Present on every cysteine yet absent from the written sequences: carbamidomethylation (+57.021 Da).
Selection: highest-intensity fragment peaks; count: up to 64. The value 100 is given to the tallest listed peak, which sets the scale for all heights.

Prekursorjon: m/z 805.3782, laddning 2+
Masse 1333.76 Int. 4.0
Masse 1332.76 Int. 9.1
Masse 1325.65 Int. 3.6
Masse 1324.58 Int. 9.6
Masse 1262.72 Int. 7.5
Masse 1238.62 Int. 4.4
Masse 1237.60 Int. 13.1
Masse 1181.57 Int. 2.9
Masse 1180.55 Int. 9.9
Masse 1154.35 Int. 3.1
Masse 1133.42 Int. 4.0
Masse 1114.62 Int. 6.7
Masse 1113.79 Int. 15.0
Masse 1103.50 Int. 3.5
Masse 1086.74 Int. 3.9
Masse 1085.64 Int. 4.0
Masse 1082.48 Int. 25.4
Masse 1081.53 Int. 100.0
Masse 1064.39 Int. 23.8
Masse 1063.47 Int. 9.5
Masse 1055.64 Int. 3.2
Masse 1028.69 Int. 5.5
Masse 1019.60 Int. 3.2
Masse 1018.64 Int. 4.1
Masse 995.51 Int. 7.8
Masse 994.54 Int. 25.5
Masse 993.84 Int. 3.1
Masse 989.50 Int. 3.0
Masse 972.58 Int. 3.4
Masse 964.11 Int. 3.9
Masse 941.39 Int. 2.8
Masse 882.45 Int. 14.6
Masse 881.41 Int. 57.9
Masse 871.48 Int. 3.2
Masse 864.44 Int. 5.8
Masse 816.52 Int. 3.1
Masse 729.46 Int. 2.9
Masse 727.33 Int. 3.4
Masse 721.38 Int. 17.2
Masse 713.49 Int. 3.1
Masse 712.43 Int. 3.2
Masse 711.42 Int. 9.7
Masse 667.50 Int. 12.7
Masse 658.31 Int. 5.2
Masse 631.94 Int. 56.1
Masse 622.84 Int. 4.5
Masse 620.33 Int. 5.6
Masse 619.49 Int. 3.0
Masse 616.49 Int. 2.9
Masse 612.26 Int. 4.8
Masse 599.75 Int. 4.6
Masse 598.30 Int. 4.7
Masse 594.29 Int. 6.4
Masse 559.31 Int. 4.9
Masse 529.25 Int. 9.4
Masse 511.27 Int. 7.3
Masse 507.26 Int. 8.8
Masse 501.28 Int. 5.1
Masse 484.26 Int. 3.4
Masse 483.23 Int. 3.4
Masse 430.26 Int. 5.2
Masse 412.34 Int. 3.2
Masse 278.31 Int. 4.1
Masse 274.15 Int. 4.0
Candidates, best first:
1) VGESGVSICTLNDMK, almost certain
Mass error: -4.3 ppm; Matched intensity: 66%; Bonds covered: 11 of 14; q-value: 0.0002; Protein: Fused isobutyryl-CoA mutase (icmF, Q6MLZ8); Residues: 630-644; Order not shown by the fragments: V1-G2, N12-D13, M14-K15
Labelled peaks: 278.31 = y2; 412.34 = b5-H2O; 430.26 = b5; 501.28 = a6; 507.26 = y4; 511.27 = b6-H2O; 529.25 = b6; 598.30 = b7-H2O; 619.49 = y11(2+); 620.33 = y5; 711.42 = b8-H2O; 712.43 = b8-H2O iso1; 721.38 = y6; 727.33 = y13(2+); 729.46 = b8; 864.44 = y7-NH3; 871.48 = b9-H2O; 881.41 = y7; 882.45 = y7 iso1; 972.58 = b10-H2O; 994.54 = y8; 995.51 = y8 iso1; 1063.47 = y9-H2O; 1081.53 = y9; 1082.48 = y9 iso1; 1085.64 = b11-H2O; 1103.50 = b11; 1180.55 = y10; 1181.57 = y10 iso1; 1237.60 = y11; 1238.62 = y11 iso1; 1324.58 = y12; 1325.65 = y12 iso1; 1332.76 = b13; 1333.76 = b13 iso1

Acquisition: Sample details: organism: Bdellovibrio bacteriovorus; material: cells; extract: sucrose gradient top fraction (soluble cytosolic proteins); method: LTQ Orbitrap Velos, CID, 120 min stepped gradient. Digestion of the proteins employed trypsin. Fragmentation used: CID. MS2 resolution: low (0.5 m/z tolerance).